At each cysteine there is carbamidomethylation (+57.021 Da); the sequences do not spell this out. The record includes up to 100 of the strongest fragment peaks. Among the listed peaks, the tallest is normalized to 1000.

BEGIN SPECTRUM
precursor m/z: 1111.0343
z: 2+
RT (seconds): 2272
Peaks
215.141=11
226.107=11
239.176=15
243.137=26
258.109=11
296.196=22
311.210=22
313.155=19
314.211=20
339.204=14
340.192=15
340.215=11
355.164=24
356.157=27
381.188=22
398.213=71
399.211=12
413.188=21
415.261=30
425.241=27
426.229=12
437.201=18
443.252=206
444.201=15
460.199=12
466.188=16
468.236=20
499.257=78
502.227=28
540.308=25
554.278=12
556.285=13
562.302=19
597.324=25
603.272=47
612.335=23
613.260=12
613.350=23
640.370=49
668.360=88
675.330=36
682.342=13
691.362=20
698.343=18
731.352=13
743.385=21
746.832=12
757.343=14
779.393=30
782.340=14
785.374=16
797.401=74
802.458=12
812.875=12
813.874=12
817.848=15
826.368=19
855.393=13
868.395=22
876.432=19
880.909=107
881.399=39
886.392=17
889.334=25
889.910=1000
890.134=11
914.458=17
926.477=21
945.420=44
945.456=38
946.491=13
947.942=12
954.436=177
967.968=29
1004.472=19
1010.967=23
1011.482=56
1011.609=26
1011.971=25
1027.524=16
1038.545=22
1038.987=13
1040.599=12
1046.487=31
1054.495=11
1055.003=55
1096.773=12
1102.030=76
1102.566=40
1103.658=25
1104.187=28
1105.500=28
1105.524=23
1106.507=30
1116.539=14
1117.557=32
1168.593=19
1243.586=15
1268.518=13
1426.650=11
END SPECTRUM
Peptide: LSIEPGAEFTATCTMLTHNK
Confidence: confident, 99%
Monoisotopic mass: 2220.0555 Da
Error: -0.6 ppm
Explained intensity: 65%
Neutral mass: 2220.054 Da
Order not fixed by the main ion series: F9-A11, C13-T14, H18-K20
Interpreted peaks: 258.109 -> int GAE, 296.196 -> b3-H2O, 314.211 -> b3, 355.164 -> int EPGA, 381.188 -> y3-NH3, 398.213 -> y3, 425.241 -> b4-H2O, 443.252 -> b4, 499.257 -> y4, 502.227 -> int PGAEF, 540.308 -> b5, 597.324 -> b6, 603.272 -> int PGAEFT, 612.335 -> y5, 640.370 -> a7, 668.360 -> b7, 743.385 -> y6, 779.393 -> b8-H2O, 797.401 -> b8, 812.875 -> y14²⁺, 880.909 -> y16-H2O²⁺, 881.399 -> y16-NH3²⁺, 889.910 -> y16²⁺, 926.477 -> b9-H2O, 945.420 -> y17-H2O²⁺, 954.436 -> y17²⁺, 1004.472 -> y8, 1010.967 -> y18²⁺, 1027.524 -> b10-H2O, 1054.495 -> y19²⁺, 1102.030 -> p-H2O²⁺, 1105.524 -> y9, 1116.539 -> b11

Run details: The origin of the sample is Flavobacterium sp. F52. Recorded for this sample: strain: DSM2064 (UW101); material: whole cells; medium: minimal A medium with xyloglucan. enzyme=trypsin. Measurements were performed with Orbitrap Fusion as the instrument.